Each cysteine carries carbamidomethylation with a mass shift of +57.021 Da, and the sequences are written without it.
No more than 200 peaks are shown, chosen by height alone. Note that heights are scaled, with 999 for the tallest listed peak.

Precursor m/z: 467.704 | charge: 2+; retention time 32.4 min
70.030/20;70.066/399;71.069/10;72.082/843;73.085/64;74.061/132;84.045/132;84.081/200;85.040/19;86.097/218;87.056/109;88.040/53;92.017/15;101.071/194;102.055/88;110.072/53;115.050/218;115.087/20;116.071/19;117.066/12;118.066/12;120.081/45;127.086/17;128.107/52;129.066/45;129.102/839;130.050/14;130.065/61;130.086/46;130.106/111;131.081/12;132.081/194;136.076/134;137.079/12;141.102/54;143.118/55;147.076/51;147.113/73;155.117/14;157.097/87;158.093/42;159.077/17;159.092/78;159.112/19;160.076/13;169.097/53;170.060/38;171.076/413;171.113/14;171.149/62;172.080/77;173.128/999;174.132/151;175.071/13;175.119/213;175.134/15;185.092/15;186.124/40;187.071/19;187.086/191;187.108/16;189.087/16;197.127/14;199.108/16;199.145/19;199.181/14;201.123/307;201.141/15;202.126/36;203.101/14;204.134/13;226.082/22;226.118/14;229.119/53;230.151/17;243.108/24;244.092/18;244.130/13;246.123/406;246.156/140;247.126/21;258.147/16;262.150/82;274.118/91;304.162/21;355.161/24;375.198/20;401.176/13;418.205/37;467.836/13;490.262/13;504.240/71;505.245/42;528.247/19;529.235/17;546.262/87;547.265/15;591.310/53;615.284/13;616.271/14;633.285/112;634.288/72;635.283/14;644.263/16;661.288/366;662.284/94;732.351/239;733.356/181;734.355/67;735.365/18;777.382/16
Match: SWDQNER (prob. 0.98)
PTMs: none
Molecular formula: C38H55N13O15
Monoisotopic mass: 933.3941 Da
Explained intensity: 20%
Bond coverage: 5 of 6
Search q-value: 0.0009
From protein: Solute carrier family 3 member 2b isoform X1 (slc3a2b, A0ACD6B586)
Residues: 435-441
Neutral mass: 933.393 Da
Order not shown by the fragments: S1-W2
Labelled peaks:
- imm(E-H2O), 84.045
- imm(N), 87.056
- imm(D), 88.040
- imm(Q), 101.071
- imm(E), 102.055
- y1-NH3, 158.093
- imm(W), 159.092
- y1, 175.119
- a2, 246.123
- a2 13C, 247.126
- b2, 274.118
- y2, 304.162
- y3-NH3, 401.176
- y3, 418.205
- y4-H2O, 528.247
- y4-NH3, 529.235
- y4, 546.262
- y4 13C, 547.265
- y5-NH3, 644.263
- y5, 661.288

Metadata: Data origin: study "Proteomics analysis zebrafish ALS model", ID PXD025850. The sample was prepared from Danio rerio. Sample conditions: material: whole larvae; time: 6 days post fertilization. Digestion was done with trypsin. Source instrument: Q Exactive.